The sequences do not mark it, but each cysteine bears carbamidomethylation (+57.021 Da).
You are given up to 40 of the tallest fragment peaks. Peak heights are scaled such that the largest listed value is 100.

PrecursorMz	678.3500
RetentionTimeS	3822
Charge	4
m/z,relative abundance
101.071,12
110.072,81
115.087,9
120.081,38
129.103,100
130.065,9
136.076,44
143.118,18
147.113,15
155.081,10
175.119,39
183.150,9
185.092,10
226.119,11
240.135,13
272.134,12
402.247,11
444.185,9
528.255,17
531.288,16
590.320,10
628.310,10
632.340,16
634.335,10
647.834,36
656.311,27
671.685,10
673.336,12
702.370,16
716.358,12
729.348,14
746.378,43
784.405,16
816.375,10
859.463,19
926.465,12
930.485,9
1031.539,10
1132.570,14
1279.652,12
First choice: RDQQQKPLYHHFTTAINTENIR [0.99]
PTMs: none
Precursor error: -1.0 ppm
Organism: Homo sapiens
Measured neutral mass: 2709.371 Da
Annotated peaks: immonium H 110.072 | immonium Y 136.076 | y6 746.378 | y1 175.119 | immonium F 120.081 | b10^2+ 647.834 | b5 656.311 | y7 859.463 | b4 528.255 | y5 632.340 | b6 784.405 | y4 531.288 | y6-NH3 729.348 | b15^2+ 926.465 | b11^2+ 716.358 | y11 1279.652 | b2 272.134 | immonium Q 101.071 | y3 402.247 | y9 1031.539

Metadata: Species: Homo sapiens. Conditions of this sample: material: peripheral blood mononuclear cells; treatment: untreated control; extract: cytoplasmic proteins; method: LC-MS/MS, Q Exactive. Enzyme used for proteolysis: trypsin. Fragmentation used: HCD.